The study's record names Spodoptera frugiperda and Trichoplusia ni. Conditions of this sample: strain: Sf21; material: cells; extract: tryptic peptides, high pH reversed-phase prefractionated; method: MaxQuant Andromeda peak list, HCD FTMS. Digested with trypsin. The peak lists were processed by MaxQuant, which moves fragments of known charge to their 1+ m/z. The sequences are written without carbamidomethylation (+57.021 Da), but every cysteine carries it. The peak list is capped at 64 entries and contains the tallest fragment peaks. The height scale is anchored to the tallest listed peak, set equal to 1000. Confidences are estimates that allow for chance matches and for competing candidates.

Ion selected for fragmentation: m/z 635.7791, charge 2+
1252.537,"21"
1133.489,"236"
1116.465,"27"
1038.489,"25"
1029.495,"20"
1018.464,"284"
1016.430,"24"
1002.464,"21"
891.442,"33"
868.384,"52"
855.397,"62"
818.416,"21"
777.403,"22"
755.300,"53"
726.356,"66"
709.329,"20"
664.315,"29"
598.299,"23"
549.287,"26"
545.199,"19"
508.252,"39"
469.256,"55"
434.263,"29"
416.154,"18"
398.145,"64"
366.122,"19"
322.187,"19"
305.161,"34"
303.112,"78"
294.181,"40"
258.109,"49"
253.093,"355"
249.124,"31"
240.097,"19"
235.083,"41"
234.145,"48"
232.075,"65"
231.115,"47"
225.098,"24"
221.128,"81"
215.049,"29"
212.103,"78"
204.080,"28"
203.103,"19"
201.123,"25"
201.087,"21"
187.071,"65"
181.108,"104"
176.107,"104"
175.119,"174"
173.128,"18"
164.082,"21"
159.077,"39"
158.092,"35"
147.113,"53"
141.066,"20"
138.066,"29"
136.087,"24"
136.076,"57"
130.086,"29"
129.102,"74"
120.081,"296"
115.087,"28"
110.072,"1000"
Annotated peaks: 110.072 is immonium H, 120.081 is immonium F, 136.076 is immonium Y, 158.092 is y(1)-NH3, 175.119 is y(1), 225.098 is a(2), 235.083 is b(2)-H2O, 240.097 is internal EQ-H2O, 253.093 is b(2), 258.109 is internal EQ, 305.161 is y(2)-NH3, 322.187 is y(2), 398.145 is b(3)-H2O, 416.154 is b(3), 469.256 is y(3), 545.199 is b(4), 598.299 is y(4), 709.329 is y(5)-NH3, 726.356 is y(5), 855.397 is y(6), 1018.464 is y(7), 1116.465 is y(8)-NH3, 1133.489 is y(8)
Top hit: HDYEQEFFR
Confidence: very high, 99%
Modifications: none
Molecular formula: C58H75N15O18
Intensity explained: 65%